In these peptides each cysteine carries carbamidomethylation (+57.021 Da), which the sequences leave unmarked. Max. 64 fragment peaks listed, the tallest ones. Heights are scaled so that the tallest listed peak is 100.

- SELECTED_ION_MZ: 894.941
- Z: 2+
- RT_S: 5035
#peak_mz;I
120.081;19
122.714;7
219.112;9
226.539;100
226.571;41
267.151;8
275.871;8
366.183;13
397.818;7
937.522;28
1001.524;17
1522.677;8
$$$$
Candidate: FAFFSSTPQGGGVALM[Oxidation]R (0.60)
Precursor neutral mass: 1787.867 Da
Ion assignments:
120.081 → imm(F)
219.112 → b2
366.183 → b3
937.522 → y10-CH4SO
1001.524 → y10

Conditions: Sample species: Fomitopsis pinicola. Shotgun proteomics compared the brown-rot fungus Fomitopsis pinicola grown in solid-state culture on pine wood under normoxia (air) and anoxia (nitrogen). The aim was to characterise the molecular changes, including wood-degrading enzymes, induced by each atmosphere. Proteins were cut into peptides with trypsin. Instrument = Orbitrap Exploris 480.